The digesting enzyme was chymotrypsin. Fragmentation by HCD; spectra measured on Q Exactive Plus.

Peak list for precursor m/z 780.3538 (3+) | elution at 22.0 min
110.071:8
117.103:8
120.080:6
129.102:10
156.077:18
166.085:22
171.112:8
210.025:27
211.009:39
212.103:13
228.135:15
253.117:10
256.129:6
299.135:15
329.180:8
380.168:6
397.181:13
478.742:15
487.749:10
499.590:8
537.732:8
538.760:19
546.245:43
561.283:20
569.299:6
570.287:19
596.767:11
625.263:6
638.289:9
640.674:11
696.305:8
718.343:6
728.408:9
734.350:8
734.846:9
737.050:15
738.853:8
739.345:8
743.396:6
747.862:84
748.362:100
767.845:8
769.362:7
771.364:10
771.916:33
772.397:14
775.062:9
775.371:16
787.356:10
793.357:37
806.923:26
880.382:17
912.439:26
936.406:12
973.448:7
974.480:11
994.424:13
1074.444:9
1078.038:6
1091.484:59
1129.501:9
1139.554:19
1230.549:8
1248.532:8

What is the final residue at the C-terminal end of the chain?
H = histidine.

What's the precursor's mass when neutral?
It comes to 2338.040 Da, via (m/z − 1.00728) × 3.

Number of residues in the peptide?
A total of 25 residues.

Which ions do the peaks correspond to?
y1 +H	156.077
y3 +SH	380.168
y6 +SSA	625.263
y7 +A	696.305
y8 +P	793.357
y8^2	397.181
y9 +S	880.382
y10 +N	994.424
y11 +P	1091.484
y11^2	546.245
y12^2 +T	596.767
y16^2	767.845
b2 +LG	171.112
b4 +AS	329.180
b8	718.343
b11 +SPA	973.448
y11-NH3	1074.444
y11-NH3^2	537.732
b9-H2O	787.356
b13-H2O	1129.501
b14-H2O	1230.549
internal-SPA	256.129
internal-PNS	299.135
immonium H	110.071

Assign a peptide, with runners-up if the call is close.
LGASSQSSSPASSTPNSPASSASHH 99%

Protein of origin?
Microtubule-associated serine/threonine-protein kinase 1 (MAST1, Q9Y2H9), residues 1150 to 1174.